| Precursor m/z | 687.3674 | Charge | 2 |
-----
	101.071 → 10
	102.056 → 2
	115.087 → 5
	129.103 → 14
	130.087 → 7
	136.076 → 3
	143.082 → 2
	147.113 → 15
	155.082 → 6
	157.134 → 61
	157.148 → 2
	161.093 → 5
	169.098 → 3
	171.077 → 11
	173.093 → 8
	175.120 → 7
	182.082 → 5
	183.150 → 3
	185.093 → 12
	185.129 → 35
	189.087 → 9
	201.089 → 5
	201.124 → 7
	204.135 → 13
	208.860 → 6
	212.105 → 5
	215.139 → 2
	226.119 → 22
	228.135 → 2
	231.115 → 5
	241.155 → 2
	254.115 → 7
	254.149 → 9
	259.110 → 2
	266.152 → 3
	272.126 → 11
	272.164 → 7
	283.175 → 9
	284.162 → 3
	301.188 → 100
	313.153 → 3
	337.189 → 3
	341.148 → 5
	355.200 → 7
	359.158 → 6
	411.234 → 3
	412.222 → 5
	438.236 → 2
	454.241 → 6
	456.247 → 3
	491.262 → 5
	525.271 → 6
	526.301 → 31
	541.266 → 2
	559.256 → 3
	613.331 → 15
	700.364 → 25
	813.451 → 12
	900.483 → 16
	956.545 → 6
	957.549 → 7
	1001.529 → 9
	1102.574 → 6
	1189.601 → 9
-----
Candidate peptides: {"ALSTTSISSPQPGK": "confident, 99%"}
Modifications: none; Precursor mass error: +0.3 ppm; Matched intensity: 81%; Cleavages seen: 11 of 13; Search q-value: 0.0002; Measured neutral mass: 1372.720 Da; Residues whose order the peaks leave open: A1-L2, P10-Q11
Identified fragments: Q immonium (101.071), y1-H2O (129.103), y1-NH3 (130.087), y1 (147.113), int PG (155.082), a2 (157.134), int ST-CO (161.093), int ST-H2O (171.077), int SP (185.093), b2 (185.129), int ST (189.087), int LS (201.124), y2 (204.135), int PQ (226.119), int SSP-H2O (254.115), b3-H2O (254.149), int SSP (272.126), b3 (272.164), y3-H2O (283.175), y3-NH3 (284.162), y3 (301.188), int SPQ (313.153), b4-H2O (355.200), y4-H2O (411.234), y4-NH3 (412.222), b5-H2O (456.247), y5 (526.301), y6 (613.331), y7 (700.364), y8 (813.451), y9 (900.483), y10 (1001.529), y11 (1102.574), y12 (1189.601)

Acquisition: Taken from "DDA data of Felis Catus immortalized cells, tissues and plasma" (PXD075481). The sample under study is from Felis catus. Enzymatic digestion was performed using trypsin. The fragmentation method was HCD, and the measurements were made on Q Exactive HF.